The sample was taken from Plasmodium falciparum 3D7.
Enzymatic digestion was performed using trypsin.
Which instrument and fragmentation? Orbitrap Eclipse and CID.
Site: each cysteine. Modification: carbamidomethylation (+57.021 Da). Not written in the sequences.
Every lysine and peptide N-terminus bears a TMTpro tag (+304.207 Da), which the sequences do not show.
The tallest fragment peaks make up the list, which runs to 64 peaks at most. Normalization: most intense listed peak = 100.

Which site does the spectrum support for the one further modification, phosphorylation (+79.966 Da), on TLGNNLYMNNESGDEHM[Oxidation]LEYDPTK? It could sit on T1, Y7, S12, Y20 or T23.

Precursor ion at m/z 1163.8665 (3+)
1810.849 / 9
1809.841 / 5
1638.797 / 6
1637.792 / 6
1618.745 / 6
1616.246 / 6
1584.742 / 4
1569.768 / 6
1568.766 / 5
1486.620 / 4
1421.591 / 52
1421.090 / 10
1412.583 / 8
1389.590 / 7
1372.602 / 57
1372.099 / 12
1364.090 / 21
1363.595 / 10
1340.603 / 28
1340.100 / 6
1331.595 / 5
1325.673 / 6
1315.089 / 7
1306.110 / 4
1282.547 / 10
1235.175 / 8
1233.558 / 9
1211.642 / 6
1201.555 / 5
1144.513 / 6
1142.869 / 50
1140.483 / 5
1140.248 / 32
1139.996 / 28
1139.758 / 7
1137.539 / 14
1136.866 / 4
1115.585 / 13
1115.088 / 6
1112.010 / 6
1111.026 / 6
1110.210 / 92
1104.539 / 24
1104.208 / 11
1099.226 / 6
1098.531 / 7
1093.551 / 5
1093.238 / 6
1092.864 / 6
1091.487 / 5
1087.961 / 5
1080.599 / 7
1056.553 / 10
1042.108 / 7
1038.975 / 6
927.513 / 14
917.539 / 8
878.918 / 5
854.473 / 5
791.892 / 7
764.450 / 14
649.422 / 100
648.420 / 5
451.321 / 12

A fit to b7 at 1080.599, b8 at 1211.642 and b11 at 1568.766 is obtained with S12 and not with Y7. There is a fit between y10²⁺ at 791.892, y5 at 927.513 and y6 at 1056.553 and S12, and none between y10²⁺ at 791.892, y5 at 927.513 and y6 at 1056.553 and Y20. S12 accounts for b6 at 917.539, b7 at 1080.599 and b8 at 1211.642, which T1 cannot do. The modification is on S12: TLGNNLYMNNES[Phospho]GDEHM[Oxidation]LEYDPTK.

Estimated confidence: high, 99%
Fragment annotation: y1 at 451.321 | y3 at 649.422 | y4 at 764.450 | y10²⁺ at 791.892 | b6 at 917.539 | y5 at 927.513 | y6 at 1056.553 | b7 at 1080.599 | b8 at 1211.642 | b21-H3PO4²⁺ at 1372.099 | b21-NH3²⁺ at 1412.583 | b21²⁺ at 1421.090 | b11 at 1568.766 | b11 M+1 at 1569.768 | b12-H3PO4 at 1637.792 | b12-H3PO4 M+1 at 1638.797 | b14-H3PO4 at 1809.841 | b14-H3PO4 M+1 at 1810.849